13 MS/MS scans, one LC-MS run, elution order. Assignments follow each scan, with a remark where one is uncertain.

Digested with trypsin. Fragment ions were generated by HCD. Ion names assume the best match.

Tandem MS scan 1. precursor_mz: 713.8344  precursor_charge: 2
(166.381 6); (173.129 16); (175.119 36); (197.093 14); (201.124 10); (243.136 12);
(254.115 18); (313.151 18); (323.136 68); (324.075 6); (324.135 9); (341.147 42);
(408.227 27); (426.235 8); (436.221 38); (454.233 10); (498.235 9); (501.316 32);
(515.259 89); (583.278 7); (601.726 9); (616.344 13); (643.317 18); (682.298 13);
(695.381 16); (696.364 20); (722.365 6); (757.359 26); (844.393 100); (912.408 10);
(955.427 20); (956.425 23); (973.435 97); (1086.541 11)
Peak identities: {"y1 +R": 175.12, "y4 +PNE": 515.26, "y5 +Q": 643.32, "y6 +N": 757.36, "y7 +S": 844.39, "y8 +E": 973.44, "b2 +VN[Ammonia-loss]": 197.09, "b3 +G": 254.12, "b4 +S": 341.15, "b5 +I": 454.23, "b6 +E": 583.28, "b9 +SNQ": 912.41, "y4-NH3": 498.24, "y8-H2O": 955.43, "b4-H2O": 323.14, "b5-H2O": 436.22, "a4": 313.15, "a5": 426.24, "internal SI-CO": 173.13, "internal SI": 201.12, "internal IE": 243.14, "y8-H2O isotope": 956.43}
Rank 1: VN[Ammonia-loss]GSIESNQPNER
Chance of being right: 75%
Could also be: -

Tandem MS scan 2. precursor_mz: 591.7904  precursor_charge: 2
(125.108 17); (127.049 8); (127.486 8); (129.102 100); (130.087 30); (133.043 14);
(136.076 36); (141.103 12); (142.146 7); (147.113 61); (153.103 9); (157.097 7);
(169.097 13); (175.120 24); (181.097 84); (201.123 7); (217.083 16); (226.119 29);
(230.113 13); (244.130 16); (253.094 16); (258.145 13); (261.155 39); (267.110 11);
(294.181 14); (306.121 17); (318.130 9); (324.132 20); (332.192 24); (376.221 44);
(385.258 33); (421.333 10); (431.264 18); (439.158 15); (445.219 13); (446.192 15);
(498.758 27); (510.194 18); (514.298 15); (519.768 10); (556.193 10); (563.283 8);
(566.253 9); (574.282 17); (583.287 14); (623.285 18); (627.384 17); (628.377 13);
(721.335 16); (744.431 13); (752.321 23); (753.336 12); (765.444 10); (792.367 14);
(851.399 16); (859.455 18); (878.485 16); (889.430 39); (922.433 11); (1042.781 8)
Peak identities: {"y1 +K": 147.11, "y2 +N": 261.16, "y3 +A": 332.19, "y4 +V": 431.26, "y7 +ALE": 744.43, "y8 +D": 859.46, "y9++ +H": 498.76, "y10++ +E": 563.28, "b3 +GEH": 324.13, "b4 +D": 439.16, "b5 +A": 510.19, "b6 +L": 623.29, "b7 +E": 752.32, "b8 +V": 851.40, "b9 +A": 922.43, "y1-H2O": 129.10, "y1-NH3": 130.09, "y2-NH3": 244.13, "b3-H2O": 306.12, "parent-NH3++": 583.29}
Rank 1: GEHDALEVANK
Chance of being right: 99%
Could also be: -
Modified residues: none
Matched intensity: 42%
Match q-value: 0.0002
Specificity: one end was not made by the enzyme
Order taken from the database: none

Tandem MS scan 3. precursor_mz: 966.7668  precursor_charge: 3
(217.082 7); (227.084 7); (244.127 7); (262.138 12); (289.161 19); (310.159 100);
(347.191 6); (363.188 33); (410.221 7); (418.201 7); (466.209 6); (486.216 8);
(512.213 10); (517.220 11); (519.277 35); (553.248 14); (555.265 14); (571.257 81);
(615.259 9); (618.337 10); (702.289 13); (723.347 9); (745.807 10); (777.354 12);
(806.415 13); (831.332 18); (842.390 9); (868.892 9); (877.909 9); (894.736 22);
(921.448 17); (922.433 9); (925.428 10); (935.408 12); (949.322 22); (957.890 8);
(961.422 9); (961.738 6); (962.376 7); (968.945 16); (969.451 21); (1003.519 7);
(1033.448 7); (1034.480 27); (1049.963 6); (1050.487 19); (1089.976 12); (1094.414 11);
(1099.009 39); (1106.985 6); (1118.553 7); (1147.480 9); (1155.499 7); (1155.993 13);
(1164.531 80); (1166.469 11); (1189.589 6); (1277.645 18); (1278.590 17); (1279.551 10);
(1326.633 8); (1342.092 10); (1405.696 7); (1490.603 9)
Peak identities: {"y2 +DK": 262.14, "y3 +T": 363.19, "y5 +GV": 519.28, "y6 +V": 618.34, "y8 +ST": 806.42, "y9 +D": 921.45, "y10 +E": 1050.49, "y11 +N": 1164.53, "y12 +I": 1277.65, "y13 +K": 1405.70, "y17++": 925.43, "y18++ +S": 968.95, "y19++ +M": 1034.48, "y20++ +E": 1099.01, "y22+++ +K[Biotin]M": 894.74, "b2 +SE": 217.08, "b3 +K[Biotin]": 571.26, "b4 +M": 702.29, "b5 +E": 831.33, "b6 +M": 962.38, "y2-H2O": 244.13, "y10-NH3": 1033.45, "y20-H2O++": 1089.98, "y21-H2O++": 1155.50, "y21-NH3++": 1155.99, "b3-H2O": 553.25, "internal K[Biotin]M": 486.22, "internal EK[Biotin]M": 615.26, "y18++ isotope": 969.45}
Rank 1: SEK[Biotin]MEMSNNTDKINEDSTVGVTDK
Chance of being right: 90%
Could also be: -
Modified residues: biotinylation on K3
Matched intensity: 58%
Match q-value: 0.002
Order taken from the database: S1-E2, N8-D11, S17-T18, G20-V21, D23-K24

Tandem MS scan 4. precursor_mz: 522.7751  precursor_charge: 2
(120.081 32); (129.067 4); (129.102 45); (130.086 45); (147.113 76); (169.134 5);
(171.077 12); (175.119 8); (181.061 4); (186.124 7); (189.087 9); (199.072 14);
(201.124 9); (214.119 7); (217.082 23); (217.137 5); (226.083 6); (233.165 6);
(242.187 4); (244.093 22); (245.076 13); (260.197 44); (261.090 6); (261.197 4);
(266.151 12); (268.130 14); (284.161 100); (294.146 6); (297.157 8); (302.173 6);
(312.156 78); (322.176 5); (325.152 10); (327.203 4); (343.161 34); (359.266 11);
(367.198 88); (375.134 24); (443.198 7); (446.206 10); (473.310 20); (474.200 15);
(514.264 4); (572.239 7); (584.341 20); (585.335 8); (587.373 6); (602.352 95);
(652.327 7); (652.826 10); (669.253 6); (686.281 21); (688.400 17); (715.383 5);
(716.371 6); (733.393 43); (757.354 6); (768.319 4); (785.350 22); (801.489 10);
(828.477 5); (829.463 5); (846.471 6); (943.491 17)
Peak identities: {"y1 +K": 147.11, "y2 +I": 260.20, "y3 +V": 359.27, "y4 +N": 473.31, "y5 +E": 602.35, "y6 +M": 733.39, "y6++": 367.20, "y7 +L": 846.47, "y8 +D[Dehydrated]": 943.49, "b2 +TD[Dehydrated]": 199.07, "b3 +L": 312.16, "b4 +M": 443.20, "b5 +E": 572.24, "b6 +N": 686.28, "b7 +V": 785.35, "y1-H2O": 129.10, "y1-NH3": 130.09, "y2-H2O": 242.19, "y5-H2O": 584.34, "y6-H2O": 715.38, "y6-NH3": 716.37, "b2-H2O": 181.06, "b3-H2O": 294.15, "b6-NH3": 669.25, "b7-NH3": 768.32, "a2": 171.08, "a3": 284.16, "a7": 757.35, "parent-NH3++": 514.26, "internal NV-CO": 186.12, "internal NV": 214.12, "internal EN-H2O": 226.08, "internal EN": 244.09, "internal ME": 261.09, "internal ENV-H2O": 325.15, "internal NVI": 327.20, "internal ENV": 343.16, "internal MEN": 375.13, "internal MENV": 474.20}
Rank 1: TD[Dehydrated]LMENVIK
Chance of being right: 80%
Could also be: T[Dehydrated]DLMENVIK 10%
Same sequence; the site is what is uncertain.

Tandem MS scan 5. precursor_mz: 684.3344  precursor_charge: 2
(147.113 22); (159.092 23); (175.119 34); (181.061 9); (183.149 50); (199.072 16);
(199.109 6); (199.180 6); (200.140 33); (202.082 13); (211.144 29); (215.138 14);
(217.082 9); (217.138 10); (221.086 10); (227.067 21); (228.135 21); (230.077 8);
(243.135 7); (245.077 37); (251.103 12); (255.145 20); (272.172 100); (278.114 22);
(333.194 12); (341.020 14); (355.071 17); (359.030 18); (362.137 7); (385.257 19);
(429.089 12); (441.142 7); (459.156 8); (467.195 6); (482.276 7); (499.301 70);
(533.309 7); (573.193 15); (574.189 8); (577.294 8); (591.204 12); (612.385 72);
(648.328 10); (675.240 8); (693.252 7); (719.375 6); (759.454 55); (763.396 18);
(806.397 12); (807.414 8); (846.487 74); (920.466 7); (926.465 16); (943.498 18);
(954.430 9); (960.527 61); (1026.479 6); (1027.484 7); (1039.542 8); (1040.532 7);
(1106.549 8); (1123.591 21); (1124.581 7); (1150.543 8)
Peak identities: {"y1 +R": 175.12, "y2 +P": 272.17, "y3 +I": 385.26, "y4 +N": 499.30, "y5 +I": 612.39, "y6 +F": 759.45, "y7 +S": 846.49, "y8 +N": 960.53, "y9 +Y": 1123.59, "b2 +ED": 245.08, "y2-NH3": 255.15, "y4-NH3": 482.28, "y8-NH3": 943.50, "b2-H2O": 227.07, "b5-H2O": 591.20, "a2": 217.08, "internal IP-CO": 183.15, "internal IN-CO": 200.14, "internal NS": 202.08, "internal IP": 211.14, "internal IN": 228.14, "internal YN": 278.11}
Rank 1: EDYNSFINIPR
Chance of being right: 99%
Could also be: -
Modified residues: none
Matched intensity: 65%
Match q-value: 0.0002
Order taken from the database: E1-D2

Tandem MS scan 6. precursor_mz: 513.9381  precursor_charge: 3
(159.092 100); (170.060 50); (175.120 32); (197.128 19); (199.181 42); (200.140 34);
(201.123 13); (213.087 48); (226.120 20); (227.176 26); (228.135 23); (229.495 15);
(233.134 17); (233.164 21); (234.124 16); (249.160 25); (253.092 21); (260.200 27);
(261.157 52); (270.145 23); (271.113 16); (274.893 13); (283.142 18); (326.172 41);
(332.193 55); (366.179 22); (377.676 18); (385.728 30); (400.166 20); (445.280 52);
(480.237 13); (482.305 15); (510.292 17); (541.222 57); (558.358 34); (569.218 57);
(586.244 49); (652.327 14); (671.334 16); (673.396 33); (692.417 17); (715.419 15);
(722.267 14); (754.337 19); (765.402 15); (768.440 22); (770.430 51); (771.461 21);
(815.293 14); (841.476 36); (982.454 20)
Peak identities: {"y2 +NK": 261.16, "y3 +A": 332.19, "y4 +L": 445.28, "y5 +I": 558.36, "y6 +D": 673.40, "y7 +P": 770.43, "y7++": 385.73, "y8 +A": 841.48, "b4": 586.24, "b8": 982.45, "internal PDI": 326.17, "internal DHI": 366.18, "internal FDH": 400.17, "internal PDILA": 510.29, "immonium W": 159.09}
Rank 1: WFDHIAPDILANK
Chance of being right: 99%
Could also be: -
Modified residues: none
Matched intensity: 42%
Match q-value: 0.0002
Specificity: one end was not made by the enzyme
Order taken from the database: W1-H4, N12-K13

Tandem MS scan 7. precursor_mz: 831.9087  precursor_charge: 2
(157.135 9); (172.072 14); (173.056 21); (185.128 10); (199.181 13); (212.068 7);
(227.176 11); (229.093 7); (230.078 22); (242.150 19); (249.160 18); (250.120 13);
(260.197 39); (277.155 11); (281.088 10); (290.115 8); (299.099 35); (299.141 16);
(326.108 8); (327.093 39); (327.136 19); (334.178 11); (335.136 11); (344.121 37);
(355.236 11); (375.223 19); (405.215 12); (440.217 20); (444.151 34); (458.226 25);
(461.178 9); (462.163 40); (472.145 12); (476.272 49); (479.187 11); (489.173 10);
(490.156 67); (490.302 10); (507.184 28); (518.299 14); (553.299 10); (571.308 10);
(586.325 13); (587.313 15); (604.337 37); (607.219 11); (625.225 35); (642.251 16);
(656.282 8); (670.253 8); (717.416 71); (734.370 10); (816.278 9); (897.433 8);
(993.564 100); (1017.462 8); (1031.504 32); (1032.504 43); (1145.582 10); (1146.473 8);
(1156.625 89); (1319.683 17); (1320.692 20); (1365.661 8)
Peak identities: {"y2 +IK": 260.20, "y3 +D": 375.22, "y4 +T": 476.27, "y5 +Q": 604.34, "y6 +L": 717.42, "y8 +YI": 993.56, "y9 +Y": 1156.63, "y10 +Y": 1319.68, "b2 +N[Deamidated]G": 173.06, "b3 +G": 230.08, "b4 +N": 344.12, "b5 +Y": 507.18, "b6 +Y": 670.25, "y5-H2O": 586.33, "b3-H2O": 212.07, "b4-H2O": 326.11, "b4-NH3": 327.09, "b5-H2O": 489.17, "b5-NH3": 490.16, "b7-NH3": 816.28, "a5": 479.19, "a6": 642.25, "internal GN": 172.07, "internal IL-CO": 199.18, "internal IL": 227.18, "internal GGN": 229.09, "internal LQ": 242.15, "internal YI-CO": 249.16, "internal YI": 277.16, "internal YY-CO": 299.14, "internal YY": 327.14, "internal GNY": 335.14, "internal ILQ": 355.24, "internal YYI": 440.22, "internal LQTD": 458.23, "internal YILQ": 518.30, "internal YYIL": 553.30, "y10 isotope": 1320.69}
Rank 1: N[Deamidated]GGNYYYILQTDIK
Chance of being right: 90%
Could also be: NGGN[Deamidated]YYYILQTDIK 5%
Same sequence; the site is what is uncertain.
Modified residues: deamidation on N1
Matched intensity: 70%
Order taken from the database: N1-G2, Y7-I8, I13-K14

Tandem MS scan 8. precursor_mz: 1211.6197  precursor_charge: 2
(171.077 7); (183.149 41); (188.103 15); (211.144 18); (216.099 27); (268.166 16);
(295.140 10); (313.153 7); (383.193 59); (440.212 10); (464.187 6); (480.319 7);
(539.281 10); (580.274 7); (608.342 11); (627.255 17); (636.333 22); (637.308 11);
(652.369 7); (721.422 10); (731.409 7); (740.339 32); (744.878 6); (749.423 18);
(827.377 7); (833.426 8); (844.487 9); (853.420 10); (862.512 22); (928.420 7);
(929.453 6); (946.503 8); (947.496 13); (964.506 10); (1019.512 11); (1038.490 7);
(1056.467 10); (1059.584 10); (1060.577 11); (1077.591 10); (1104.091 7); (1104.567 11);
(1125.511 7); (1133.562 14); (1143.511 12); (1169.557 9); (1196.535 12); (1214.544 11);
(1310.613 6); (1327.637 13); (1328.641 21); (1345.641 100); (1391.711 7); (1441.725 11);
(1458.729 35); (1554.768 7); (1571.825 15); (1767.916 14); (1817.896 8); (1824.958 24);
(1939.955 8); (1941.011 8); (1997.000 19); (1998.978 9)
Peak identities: {"y10": 1345.64, "y11 +L": 1458.73, "b2 +FF": 295.14, "b5 +DIL": 636.33, "b8 +QVT": 964.51, "b9 +L": 1077.59, "y10-H2O": 1327.64, "b8-H2O": 946.50, "b8-NH3": 947.50, "b9-H2O": 1059.58, "b9-NH3": 1060.58, "a5": 608.34, "internal YIY": 440.21}
Rank 1: FFDILQVTLETLYFYIYFS
Chance of being right: 60%
Could also be: -

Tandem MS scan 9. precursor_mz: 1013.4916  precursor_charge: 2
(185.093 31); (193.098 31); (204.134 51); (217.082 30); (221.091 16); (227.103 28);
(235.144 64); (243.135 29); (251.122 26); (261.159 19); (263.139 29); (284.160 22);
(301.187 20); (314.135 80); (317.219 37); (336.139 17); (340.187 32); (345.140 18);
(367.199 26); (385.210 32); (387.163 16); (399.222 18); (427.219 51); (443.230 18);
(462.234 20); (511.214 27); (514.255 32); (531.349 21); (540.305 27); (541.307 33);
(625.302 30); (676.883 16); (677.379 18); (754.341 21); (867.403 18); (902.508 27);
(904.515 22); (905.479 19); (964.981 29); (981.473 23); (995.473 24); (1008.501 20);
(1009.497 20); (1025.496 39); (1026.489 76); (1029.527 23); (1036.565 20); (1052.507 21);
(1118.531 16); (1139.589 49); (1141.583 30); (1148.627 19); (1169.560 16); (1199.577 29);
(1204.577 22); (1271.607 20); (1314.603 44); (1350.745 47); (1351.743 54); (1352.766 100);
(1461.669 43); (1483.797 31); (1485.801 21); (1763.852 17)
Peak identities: {"y2 +NK": 261.16, "y4 +NS": 462.23, "y5 +Y": 625.30, "y6 +E": 754.34, "y8 +NL": 981.47, "y9 +A": 1052.51, "y10 +F": 1199.58, "y11 +D": 1314.60, "y12 +F": 1461.67, "b2 +YV": 263.14, "b9-H2O": 1026.49, "a2": 235.14}
Rank 1: YVSTLFDFANLEYNSNK picked at isotope +1
Chance of being right: 99%
Could also be: -
Modified residues: none
Matched intensity: 22%
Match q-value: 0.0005
Order taken from the database: Y1-V2, S3-L5, N10-L11, N14-S15, N16-K17

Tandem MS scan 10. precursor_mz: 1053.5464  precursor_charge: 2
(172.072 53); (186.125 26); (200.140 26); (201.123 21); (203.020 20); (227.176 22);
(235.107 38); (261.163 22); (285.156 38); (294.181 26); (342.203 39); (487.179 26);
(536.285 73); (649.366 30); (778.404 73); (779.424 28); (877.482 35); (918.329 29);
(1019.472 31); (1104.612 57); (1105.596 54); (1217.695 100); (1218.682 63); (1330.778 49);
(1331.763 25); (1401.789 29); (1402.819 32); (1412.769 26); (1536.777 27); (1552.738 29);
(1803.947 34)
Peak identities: {"y2 +FK": 294.18, "y4 +NQ": 536.29, "y5 +I": 649.37, "y6 +E": 778.40, "y7 +V": 877.48, "y9 +NL": 1104.61, "y10 +L": 1217.70, "y11 +I": 1330.78, "b2 +GN": 172.07, "b3 +I": 285.16, "internal IL": 227.18, "internal LVE": 342.20}
Rank 1: GNIC[Carbamidomethyl]DGSAILNLVEINQFK picked at isotope +1
Chance of being right: 98%
Could also be: -
Modified residues: carbamidomethylation on C4
Matched intensity: 50%
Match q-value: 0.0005
Order taken from the database: G1-N2, C4-A8, N11-L12, N16-Q17, F18-K19

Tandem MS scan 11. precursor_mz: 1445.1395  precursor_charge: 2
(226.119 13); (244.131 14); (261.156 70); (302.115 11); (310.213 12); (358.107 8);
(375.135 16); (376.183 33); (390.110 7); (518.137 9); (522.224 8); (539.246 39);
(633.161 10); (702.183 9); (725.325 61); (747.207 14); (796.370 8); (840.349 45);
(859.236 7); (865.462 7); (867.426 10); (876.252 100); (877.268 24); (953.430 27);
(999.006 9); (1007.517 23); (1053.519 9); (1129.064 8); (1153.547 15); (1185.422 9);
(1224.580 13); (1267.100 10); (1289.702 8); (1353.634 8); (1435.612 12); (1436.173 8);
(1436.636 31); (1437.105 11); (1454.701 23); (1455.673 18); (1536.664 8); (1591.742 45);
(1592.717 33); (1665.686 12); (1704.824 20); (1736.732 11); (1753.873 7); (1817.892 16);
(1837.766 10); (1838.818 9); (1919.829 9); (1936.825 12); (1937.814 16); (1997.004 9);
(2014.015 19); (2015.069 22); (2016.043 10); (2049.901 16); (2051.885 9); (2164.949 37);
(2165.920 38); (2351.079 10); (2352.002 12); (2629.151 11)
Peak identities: nothing assigned
Rank 1: unknown

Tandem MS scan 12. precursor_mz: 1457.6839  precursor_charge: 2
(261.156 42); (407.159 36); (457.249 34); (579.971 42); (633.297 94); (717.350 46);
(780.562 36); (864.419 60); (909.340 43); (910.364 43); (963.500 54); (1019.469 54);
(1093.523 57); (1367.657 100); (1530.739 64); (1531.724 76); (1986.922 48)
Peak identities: {"y2 +NK": 261.16, "y6": 717.35, "y7 +F": 864.42, "y8 +V": 963.50, "y11 +FQE": 1367.66, "y12 +Y": 1530.74, "b7-NH3": 910.36, "internal ENY": 407.16}
Rank 1: EVYEENYTELLYFQEVFNNDINK picked at isotope +1
Chance of being right: 90%
Could also be: -
Modified residues: none
Matched intensity: 48%
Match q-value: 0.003
Order taken from the database: E1-L11, F13-E15, N18-I21, N22-K23

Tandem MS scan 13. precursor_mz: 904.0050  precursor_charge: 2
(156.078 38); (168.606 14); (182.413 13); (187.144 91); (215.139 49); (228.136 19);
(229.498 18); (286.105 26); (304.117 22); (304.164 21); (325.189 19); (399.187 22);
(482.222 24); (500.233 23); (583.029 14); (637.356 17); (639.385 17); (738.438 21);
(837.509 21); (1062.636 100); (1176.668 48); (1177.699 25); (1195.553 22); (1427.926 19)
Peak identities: {"y1 +H": 156.08, "y6": 639.39, "y7 +V": 738.44, "y8 +V": 837.51, "y10 +PQ": 1062.64, "y11 +N": 1176.67, "b2 +TI": 215.14, "b5-H2O": 500.23, "a2": 187.14, "internal IN": 228.14, "internal INP": 325.19}
Rank 1: TITDSINPQVVVSLLAH
Chance of being right: 90%
Could also be: -
Modified residues: none
Matched intensity: 63%
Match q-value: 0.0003
Specificity: one end was not made by the enzyme
Order taken from the database: T1-I2, T3-I6, P8-Q9, V12-A16